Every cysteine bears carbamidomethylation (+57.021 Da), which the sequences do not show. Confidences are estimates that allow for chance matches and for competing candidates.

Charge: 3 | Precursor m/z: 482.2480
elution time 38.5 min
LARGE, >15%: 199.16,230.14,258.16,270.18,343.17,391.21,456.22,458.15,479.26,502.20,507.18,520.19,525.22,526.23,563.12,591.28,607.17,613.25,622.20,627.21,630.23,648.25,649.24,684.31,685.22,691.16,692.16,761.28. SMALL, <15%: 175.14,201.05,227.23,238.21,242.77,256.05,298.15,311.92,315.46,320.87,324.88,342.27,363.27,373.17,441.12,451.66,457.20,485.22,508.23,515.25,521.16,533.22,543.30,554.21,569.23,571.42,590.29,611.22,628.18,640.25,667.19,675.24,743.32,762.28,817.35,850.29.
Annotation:
m/z 175.14: y1
m/z 199.16: a2
m/z 227.23: b2
m/z 258.16: y2-H2O
m/z 324.88: y6^2+
m/z 373.17: y3-H2O
m/z 391.21: y3
m/z 456.22: b4
m/z 457.20: b4 iso1
m/z 502.20: y4-H2O
m/z 520.19: y4
m/z 521.16: y4 iso1
m/z 569.23: b5
m/z 591.28: y5
m/z 648.25: y6
m/z 649.24: y6 iso1
m/z 684.31: b6
m/z 685.22: b6 iso1
m/z 761.28: y7
m/z 762.28: y7 iso1
Ranked matches: {"IIDNLDIGAEDTR": 0.99}
Modifications: none | Formula: C60H101N17O24 | Error: +1.1 ppm | Share of listed intensity explained: 45% | Precursor neutral mass: 1443.722 Da | Order not shown by the fragments: D3-N4, D11-T12

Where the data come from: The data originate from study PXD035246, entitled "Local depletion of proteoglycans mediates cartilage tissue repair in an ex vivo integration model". The sample originates from Sus scrofa domesticus. Sample details: material: articular cartilage explant; medium: SILAC DMEM with 10% dialyzed FBS, heavy arginine and lysine. The peptides come from proteins digested with trypsin. Spectra were acquired by HCD fragmentation; the instrument was Orbitrap Fusion Lumos. Fragment tolerance: 0.5 m/z.